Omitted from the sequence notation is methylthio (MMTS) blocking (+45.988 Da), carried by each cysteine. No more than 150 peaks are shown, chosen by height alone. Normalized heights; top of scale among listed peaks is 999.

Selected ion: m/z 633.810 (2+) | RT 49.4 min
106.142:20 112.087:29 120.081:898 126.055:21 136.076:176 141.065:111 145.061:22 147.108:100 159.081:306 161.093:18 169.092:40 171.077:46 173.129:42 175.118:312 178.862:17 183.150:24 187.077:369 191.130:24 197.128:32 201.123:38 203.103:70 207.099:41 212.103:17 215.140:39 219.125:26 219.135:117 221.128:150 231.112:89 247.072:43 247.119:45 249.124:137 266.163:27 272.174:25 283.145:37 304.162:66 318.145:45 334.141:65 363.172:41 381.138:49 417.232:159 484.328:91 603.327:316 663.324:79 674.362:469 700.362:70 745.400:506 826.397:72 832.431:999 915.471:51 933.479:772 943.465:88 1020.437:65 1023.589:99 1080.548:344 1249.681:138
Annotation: 832.431 = y7+, 120.081 = imm(F), 933.479 = y8+, 745.400 = y6+, 674.362 = y5+, 1080.548 = y9+, 603.327 = y4+, 175.118 = y1+, 221.128 = int(FT-CO), 249.124 = int(FT), 231.112 = int(FT-H2O), 304.162 = y2+, 334.141 = b3+, 915.471 = y8-H2O+, 112.087 = imm(R-NH3)
Peptide call: GEFTSAAWIER
Estimated probability: 0.99
Modified residues: none | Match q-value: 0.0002 | Observed mass: 1265.605 Da | Order taken from the database: G1-E2, W8-I9

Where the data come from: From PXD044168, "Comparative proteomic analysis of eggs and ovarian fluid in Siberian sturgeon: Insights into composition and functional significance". The analysed material came from Acipenser baerii. The protein sample was treated with trypsin for digestion. The instrument in this experiment was Orbitrap Exploris 480.